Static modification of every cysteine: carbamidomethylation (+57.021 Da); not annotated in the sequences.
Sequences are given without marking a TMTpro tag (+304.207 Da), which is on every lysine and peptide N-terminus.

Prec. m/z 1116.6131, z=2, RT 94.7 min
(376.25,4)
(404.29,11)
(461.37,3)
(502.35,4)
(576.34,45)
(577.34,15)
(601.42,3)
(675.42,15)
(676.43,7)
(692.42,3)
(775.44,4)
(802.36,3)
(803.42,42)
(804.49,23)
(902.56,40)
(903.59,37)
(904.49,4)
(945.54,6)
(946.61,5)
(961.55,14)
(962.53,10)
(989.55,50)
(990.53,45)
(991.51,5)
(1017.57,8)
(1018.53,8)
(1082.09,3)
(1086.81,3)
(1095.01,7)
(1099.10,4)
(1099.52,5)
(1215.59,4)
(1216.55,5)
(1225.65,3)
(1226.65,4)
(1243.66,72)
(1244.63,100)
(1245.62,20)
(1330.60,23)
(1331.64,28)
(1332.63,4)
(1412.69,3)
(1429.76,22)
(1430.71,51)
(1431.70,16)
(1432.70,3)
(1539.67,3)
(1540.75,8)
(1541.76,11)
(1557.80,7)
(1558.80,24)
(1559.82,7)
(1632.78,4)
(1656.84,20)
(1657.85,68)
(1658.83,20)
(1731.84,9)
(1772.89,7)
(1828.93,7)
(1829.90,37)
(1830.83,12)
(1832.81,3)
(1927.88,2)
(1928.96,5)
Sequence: VGDVQWPEDTSLVTIIR
Est. probability: 0.99
Molecular formula: C94[13C]7H163N23[15N]2O31
Calculated monoisotopic mass: 2231.2122 Da
Explained intensity: 46%
Bonds covered: 11 of 16
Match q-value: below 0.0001
Precursor neutral mass: 2231.212 Da
Peak assignments:
m/z 502.35: y4
m/z 601.42: y5
m/z 902.56: y8
m/z 1017.57: y9
m/z 1243.66: y11
m/z 1429.76: y12
m/z 1557.80: y13
m/z 1656.84: y14
m/z 1828.93: y16
m/z 404.29: b1
m/z 461.37: b2
m/z 576.34: b3
m/z 675.42: b4
m/z 803.42: b5
m/z 989.55: b6
m/z 1215.59: b8
m/z 1330.60: b9
m/z 1431.70: b10
m/z 1225.65: y11-H2O
m/z 1226.65: y11-NH3
m/z 1412.69: y12-NH3
m/z 1540.75: y13-NH3
m/z 1927.88: b15-NH3
m/z 376.25: a1
m/z 775.44: a5
m/z 961.55: a6
m/z 577.34: b3 isotope
m/z 676.43: b4 isotope
m/z 804.49: b5 isotope
m/z 1432.70: b10 isotope

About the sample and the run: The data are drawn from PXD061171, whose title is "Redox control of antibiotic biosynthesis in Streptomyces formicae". The sample is from Streptomyces formicae. Protein digestion was performed with trypsin. MS instrument: Orbitrap Eclipse | fragmentation: CID. Fragment tolerance: 0.5 m/z.